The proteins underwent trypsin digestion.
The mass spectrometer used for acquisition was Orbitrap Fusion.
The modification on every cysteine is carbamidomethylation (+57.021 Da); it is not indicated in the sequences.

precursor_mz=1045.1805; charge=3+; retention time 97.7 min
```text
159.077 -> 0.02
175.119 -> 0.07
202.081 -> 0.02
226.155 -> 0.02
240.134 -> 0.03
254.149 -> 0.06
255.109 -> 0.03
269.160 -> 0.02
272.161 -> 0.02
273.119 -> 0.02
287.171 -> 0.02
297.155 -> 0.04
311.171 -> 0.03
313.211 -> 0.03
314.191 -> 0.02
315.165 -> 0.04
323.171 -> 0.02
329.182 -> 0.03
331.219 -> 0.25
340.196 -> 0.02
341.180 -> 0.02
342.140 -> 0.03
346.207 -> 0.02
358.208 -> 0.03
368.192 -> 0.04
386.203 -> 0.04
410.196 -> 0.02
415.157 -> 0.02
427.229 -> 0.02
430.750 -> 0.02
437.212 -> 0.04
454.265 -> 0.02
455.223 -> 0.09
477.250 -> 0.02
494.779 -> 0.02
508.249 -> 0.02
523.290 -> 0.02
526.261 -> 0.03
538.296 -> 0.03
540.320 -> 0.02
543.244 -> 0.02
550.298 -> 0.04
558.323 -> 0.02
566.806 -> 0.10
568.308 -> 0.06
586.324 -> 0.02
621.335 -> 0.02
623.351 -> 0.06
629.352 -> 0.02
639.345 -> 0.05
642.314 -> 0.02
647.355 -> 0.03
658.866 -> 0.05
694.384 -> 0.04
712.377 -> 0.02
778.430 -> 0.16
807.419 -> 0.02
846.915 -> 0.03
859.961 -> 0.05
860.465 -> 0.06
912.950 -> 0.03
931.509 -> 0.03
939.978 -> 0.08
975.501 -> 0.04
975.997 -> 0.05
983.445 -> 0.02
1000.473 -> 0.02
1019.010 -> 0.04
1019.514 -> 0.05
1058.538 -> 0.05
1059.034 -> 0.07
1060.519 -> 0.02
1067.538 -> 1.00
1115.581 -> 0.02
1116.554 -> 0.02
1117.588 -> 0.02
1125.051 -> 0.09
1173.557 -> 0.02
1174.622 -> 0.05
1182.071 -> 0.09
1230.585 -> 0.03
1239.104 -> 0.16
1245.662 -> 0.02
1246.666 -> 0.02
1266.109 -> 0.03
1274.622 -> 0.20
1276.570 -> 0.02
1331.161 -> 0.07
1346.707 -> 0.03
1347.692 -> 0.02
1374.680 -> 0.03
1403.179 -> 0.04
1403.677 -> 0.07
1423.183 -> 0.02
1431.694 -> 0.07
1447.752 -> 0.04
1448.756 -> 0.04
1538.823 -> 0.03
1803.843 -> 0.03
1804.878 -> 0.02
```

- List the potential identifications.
  GTIGGSLANNDPSACYPAAALGSGATIVTDRR
Reliability: very high, 99%

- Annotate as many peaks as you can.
  175.119 -> y1, 331.219 -> y2, 430.750 -> y7^2, 494.779 -> y9^2, 538.296 -> y10^2, 566.806 -> y11^2, 623.351 -> y12^2, 658.866 -> y13^2, 694.384 -> y14^2, 778.430 -> y16^2, 859.961 -> y17^2, 939.978 -> y18^2, 975.501 -> y19^2, 1019.010 -> y20^2, 1067.538 -> y21^2, 1125.051 -> y22^2, 1182.071 -> y23^2, 1239.104 -> y24^2, 1274.622 -> y25^2, 1331.161 -> y26^2, 1374.680 -> y27^2, 1403.179 -> y28^2, 1431.694 -> y29^2, 159.077 -> b2, 272.161 -> b3, 329.182 -> b4, 386.203 -> b5, 586.324 -> b7, 1000.473 -> b11, 313.211 -> y2-18, 314.191 -> y2-17, 1115.581 -> y11-17, 1538.823 -> y16-17, 1059.034 -> y21-17^2, 1173.557 -> y23-17^2, 1230.585 -> y24-17^2, 1266.109 -> y25-17^2, 1423.183 -> y29-17^2, 254.149 -> b3-18, 311.171 -> b4-18, 368.192 -> b5-18, 455.223 -> b6-18, 568.308 -> b7-18, 639.345 -> b8-18, 983.445 -> b11-17, 358.208 -> a5, 558.323 -> a7, 202.081 -> int(GGS), 240.134 -> int(PAA), 273.119 -> int(GSGA), 315.165 -> int(IGGS), 415.157 -> int(ANND), 860.465 -> y17^2+i, 975.997 -> y19^2+i, 1019.514 -> y20^2+i, 1403.677 -> y28^2+i

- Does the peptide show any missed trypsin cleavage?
  Missed cleavages: 1; C-terminal to R31.

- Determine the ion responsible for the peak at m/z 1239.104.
  That peak, m/z 1239.104, is y24^2: the last 24 residues (NNDPSACYPAAALGSGATIVTDRR), charge 2+.

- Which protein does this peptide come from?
  Carbon monoxide dehydrogenase, medium subunit, putative (SPO1520, Q5LT94, Ruegeria pomeroyi), residues 105 to 136.